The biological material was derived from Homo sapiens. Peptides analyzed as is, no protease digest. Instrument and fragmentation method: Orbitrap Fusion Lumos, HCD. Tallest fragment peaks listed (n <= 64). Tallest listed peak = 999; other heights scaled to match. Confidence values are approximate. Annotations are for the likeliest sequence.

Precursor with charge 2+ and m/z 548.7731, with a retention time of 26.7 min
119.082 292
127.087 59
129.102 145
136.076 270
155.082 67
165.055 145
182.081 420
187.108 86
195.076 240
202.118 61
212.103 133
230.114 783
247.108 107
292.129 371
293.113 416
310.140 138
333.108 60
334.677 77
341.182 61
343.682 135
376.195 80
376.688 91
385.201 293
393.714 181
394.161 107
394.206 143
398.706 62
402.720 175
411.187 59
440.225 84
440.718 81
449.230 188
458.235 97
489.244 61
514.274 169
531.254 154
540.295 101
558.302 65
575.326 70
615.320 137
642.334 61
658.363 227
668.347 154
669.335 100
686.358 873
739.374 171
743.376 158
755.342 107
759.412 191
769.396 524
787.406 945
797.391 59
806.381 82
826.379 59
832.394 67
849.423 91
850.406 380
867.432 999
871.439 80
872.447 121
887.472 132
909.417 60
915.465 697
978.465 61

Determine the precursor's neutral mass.
1095.532 Da, obtained as 2 × (m/z − 1.00728).

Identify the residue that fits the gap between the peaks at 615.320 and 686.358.
The separation is 71.038, consistent with alanine (A) at residue mass 71.037.

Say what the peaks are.
136.076 is Y immonium, 182.081 is y1, 202.118 is a2, 212.103 is b2-H2O, 230.114 is b2, 292.129 is y2-H2O, 293.113 is y2-NH3, 310.140 is y2, 334.677 is b6-H2O 2+, 343.682 is b6 2+, 385.201 is b7-H2O 2+, 394.161 is y3-NH3, 394.206 is b7 2+, 411.187 is y3, 449.230 is b8-H2O 2+, 458.235 is b8 2+, 489.244 is y8-H2O 2+, 514.274 is b4, 615.320 is b5, 658.363 is a6, 668.347 is b6-H2O, 669.335 is b6-NH3, 686.358 is b6, 739.374 is y6, 759.412 is a7, 769.396 is b7-H2O, 787.406 is b7, 849.423 is y7-H2O, 850.406 is y7-NH3, 867.432 is y7, 887.472 is a8, 915.465 is b8, 978.465 is y8-NH3

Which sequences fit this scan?
TQQRTATQY
Reliability: 99%

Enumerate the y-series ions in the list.
y1, y2, y3, y6 and y7.

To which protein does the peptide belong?
Copine-2 (CPNE2, Q96FN4), residues 428 to 436.

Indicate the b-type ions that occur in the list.
b2, b4, b5, b6, b7 and b8.